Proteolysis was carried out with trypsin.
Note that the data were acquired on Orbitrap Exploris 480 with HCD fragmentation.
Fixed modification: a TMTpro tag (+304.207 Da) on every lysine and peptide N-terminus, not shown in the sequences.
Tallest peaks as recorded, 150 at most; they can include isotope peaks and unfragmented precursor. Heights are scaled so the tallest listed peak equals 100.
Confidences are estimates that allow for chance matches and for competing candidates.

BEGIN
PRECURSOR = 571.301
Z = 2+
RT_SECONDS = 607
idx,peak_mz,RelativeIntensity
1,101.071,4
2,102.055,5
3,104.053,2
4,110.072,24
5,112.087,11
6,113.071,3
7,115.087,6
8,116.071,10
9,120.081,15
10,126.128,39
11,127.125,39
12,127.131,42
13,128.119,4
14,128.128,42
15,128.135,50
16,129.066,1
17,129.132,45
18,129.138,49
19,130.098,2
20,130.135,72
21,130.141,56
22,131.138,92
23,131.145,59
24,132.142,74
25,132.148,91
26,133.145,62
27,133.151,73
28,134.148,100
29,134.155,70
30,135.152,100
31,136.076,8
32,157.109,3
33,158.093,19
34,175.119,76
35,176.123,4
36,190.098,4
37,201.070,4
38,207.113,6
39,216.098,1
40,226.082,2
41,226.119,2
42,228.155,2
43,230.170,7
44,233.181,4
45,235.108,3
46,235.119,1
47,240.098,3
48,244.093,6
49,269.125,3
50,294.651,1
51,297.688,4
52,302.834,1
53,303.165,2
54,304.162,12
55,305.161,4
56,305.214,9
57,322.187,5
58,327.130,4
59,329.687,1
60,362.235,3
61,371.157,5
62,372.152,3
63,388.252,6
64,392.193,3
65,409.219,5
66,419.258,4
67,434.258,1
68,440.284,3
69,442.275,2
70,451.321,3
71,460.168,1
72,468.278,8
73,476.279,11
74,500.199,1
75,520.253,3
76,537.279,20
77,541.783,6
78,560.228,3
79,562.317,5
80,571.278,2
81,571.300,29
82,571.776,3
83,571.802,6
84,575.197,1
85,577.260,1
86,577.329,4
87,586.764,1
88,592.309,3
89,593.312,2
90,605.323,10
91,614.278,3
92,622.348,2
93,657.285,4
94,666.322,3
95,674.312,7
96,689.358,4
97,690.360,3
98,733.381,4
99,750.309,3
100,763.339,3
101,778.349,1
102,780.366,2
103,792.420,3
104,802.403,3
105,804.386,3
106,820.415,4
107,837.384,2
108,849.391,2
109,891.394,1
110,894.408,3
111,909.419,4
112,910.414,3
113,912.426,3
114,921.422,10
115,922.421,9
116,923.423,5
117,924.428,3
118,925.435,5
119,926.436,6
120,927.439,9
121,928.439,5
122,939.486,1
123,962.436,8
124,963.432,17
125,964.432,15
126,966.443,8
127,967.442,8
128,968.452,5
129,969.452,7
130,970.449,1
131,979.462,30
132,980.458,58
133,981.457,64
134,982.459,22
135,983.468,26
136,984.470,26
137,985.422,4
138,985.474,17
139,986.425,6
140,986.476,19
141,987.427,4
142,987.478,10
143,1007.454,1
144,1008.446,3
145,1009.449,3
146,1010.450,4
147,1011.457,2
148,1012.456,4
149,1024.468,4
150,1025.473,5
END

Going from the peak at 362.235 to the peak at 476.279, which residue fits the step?
The gap comes to 114.044. The residue that fits is asparagine (N), residue mass 114.043.

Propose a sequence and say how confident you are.
* GNEQSFR | confident

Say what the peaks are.
135.152 [tag reporter] | 134.148 [tag reporter] | 131.138 [tag reporter] | 132.148 [tag reporter] | 175.119 [y1] | 132.142 [tag reporter] | 133.151 [tag reporter] | 130.135 [tag reporter] | 134.155 [tag reporter] | 133.145 [tag reporter] | 131.145 [tag reporter] | 130.141 [tag reporter] | 128.135 [tag reporter] | 129.138 [tag reporter] | 129.132 [tag reporter] | 128.128 [tag reporter] | 127.131 [tag reporter] | 126.128 [tag reporter] | 127.125 [tag reporter] | 571.300 [p^2+] | 537.279 [y4] | 158.093 [y1-17] | 120.081 [imm. F] | 112.087 [imm. R-17] | 476.279 [b2] | 605.323 [b3] | 305.214 [cleaved tag] | 571.802 [p^2+ iso1] | 322.187 [y2] | 409.219 [y3] | 102.055 [imm. E] | 820.415 [b5] | 305.161 [y2-17] | 101.071 [imm. Q] | 733.381 [b4] | 176.123 [y1 iso1] | 577.329 [a3] | 802.403 [b5-18] | 520.253 [y4-17] | 763.339 [y6-17] | 157.109 [y1-18] | 666.322 [y5] | 392.193 [y3-17] | 792.420 [a5] | 362.235 [b1] | 372.152 [internal-NEQ] | 780.366 [y6]

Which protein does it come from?
H-2 class I histocompatibility antigen, alpha chain (H2-D1, P01895), residues 26 to 32 (shared; other genes: 5).

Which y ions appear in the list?
y1, y2, y3, y4, y5 and y6.

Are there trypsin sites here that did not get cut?
None.

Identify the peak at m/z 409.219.
m/z 409.219: y3, the last 3 residues (SFR), charge 1+.